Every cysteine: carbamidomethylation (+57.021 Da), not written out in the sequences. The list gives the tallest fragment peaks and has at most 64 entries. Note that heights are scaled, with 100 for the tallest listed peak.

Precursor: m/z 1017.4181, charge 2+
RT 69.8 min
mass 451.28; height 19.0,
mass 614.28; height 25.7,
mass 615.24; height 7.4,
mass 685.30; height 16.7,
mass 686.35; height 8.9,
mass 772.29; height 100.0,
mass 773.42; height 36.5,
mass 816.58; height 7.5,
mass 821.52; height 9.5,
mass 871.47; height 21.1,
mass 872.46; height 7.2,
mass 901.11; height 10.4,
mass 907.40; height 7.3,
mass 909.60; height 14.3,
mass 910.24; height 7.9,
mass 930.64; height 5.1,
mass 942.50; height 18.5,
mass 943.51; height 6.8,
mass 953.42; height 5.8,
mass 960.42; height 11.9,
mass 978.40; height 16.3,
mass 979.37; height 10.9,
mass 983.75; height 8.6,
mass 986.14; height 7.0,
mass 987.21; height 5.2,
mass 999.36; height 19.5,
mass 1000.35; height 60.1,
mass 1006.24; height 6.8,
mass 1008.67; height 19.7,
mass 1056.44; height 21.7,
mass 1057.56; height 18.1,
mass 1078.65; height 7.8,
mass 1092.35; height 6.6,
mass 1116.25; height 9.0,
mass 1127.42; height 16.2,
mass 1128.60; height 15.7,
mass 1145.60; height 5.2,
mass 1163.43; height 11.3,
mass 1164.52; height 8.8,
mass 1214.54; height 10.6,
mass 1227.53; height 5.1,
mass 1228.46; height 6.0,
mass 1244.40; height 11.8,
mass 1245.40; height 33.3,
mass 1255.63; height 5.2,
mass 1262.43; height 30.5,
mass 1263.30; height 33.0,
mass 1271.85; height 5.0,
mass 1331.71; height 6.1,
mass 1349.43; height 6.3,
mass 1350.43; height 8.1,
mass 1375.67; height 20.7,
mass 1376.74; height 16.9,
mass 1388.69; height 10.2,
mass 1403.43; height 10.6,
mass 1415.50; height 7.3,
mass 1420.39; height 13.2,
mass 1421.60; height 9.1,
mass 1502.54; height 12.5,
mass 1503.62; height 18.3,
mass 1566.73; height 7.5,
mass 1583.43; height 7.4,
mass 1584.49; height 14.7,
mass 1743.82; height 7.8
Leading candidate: DTWESCQANAVSAYCGSK
Chance of being right: 0.99
Elemental formula: C83H124N24O32S2 | Monoisotopic mass: 2032.8255 Da | Bond coverage: 14 of 17 | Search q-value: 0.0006 | Source protein: Putative uncharacterized oxidoreductase YGL039W (YGL039W, P53183) | Protein's organism: Saccharomyces cerevisiae | Measured neutral mass: 2032.822 Da | Order not shown by the fragments: D1-T2, G16-K18
Fragment matches:
mass 451.28; height 19.0; annotation y4+,
mass 614.28; height 25.7; annotation y5+,
mass 615.24; height 7.4; annotation y5+ isotope,
mass 685.30; height 16.7; annotation y6+,
mass 686.35; height 8.9; annotation y6+ isotope,
mass 772.29; height 100.0; annotation y7+,
mass 773.42; height 36.5; annotation y7+ isotope,
mass 816.58; height 7.5; annotation y15++,
mass 821.52; height 9.5; annotation unassigned,
mass 871.47; height 21.1; annotation y8+,
mass 872.46; height 7.2; annotation y8+ isotope,
mass 901.11; height 10.4; annotation unassigned,
mass 907.40; height 7.3; annotation b7+,
mass 909.60; height 14.3; annotation y16++,
mass 910.24; height 7.9; annotation unassigned,
mass 930.64; height 5.1; annotation unassigned,
mass 942.50; height 18.5; annotation y9+,
mass 943.51; height 6.8; annotation y9+ isotope,
mass 953.42; height 5.8; annotation unassigned,
mass 960.42; height 11.9; annotation b8-H2O+,
mass 978.40; height 16.3; annotation b8+,
mass 979.37; height 10.9; annotation b8+ isotope,
mass 983.75; height 8.6; annotation unassigned,
mass 986.14; height 7.0; annotation unassigned,
mass 987.21; height 5.2; annotation unassigned,
mass 999.36; height 19.5; annotation unassigned,
mass 1000.35; height 60.1; annotation unassigned,
mass 1006.24; height 6.8; annotation unassigned,
mass 1008.67; height 19.7; annotation precursor-H2O++,
mass 1056.44; height 21.7; annotation y10+,
mass 1057.56; height 18.1; annotation y10+ isotope,
mass 1078.65; height 7.8; annotation unassigned,
mass 1092.35; height 6.6; annotation b9+,
mass 1116.25; height 9.0; annotation unassigned,
mass 1127.42; height 16.2; annotation y11+,
mass 1128.60; height 15.7; annotation unassigned,
mass 1145.60; height 5.2; annotation b10-H2O+,
mass 1163.43; height 11.3; annotation b10+,
mass 1164.52; height 8.8; annotation b10+ isotope,
mass 1214.54; height 10.6; annotation unassigned,
mass 1227.53; height 5.1; annotation unassigned,
mass 1228.46; height 6.0; annotation unassigned,
mass 1244.40; height 11.8; annotation b11-H2O+,
mass 1245.40; height 33.3; annotation b11-NH3+,
mass 1255.63; height 5.2; annotation y12+,
mass 1262.43; height 30.5; annotation b11+,
mass 1263.30; height 33.0; annotation unassigned,
mass 1271.85; height 5.0; annotation unassigned,
mass 1331.71; height 6.1; annotation b12-H2O+,
mass 1349.43; height 6.3; annotation b12+,
mass 1350.43; height 8.1; annotation unassigned,
mass 1375.67; height 20.7; annotation unassigned,
mass 1376.74; height 16.9; annotation unassigned,
mass 1388.69; height 10.2; annotation unassigned,
mass 1403.43; height 10.6; annotation b13-NH3+,
mass 1415.50; height 7.3; annotation y13+,
mass 1420.39; height 13.2; annotation b13+,
mass 1421.60; height 9.1; annotation unassigned,
mass 1502.54; height 12.5; annotation y14+,
mass 1503.62; height 18.3; annotation unassigned,
mass 1566.73; height 7.5; annotation b14-NH3+,
mass 1583.43; height 7.4; annotation b14+,
mass 1584.49; height 14.7; annotation unassigned,
mass 1743.82; height 7.8; annotation b15+

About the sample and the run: Sample organism: Saccharomyces cerevisiae. Sample conditions: run type: fraction series; material: daughter cells; time: one synchronized cell cycle from virgin G1 cells; fraction: 2. Proteolysis was carried out with trypsin. Mass spectrometer: LTQ Orbitrap. MS2 resolution: low (0.5 m/z tolerance).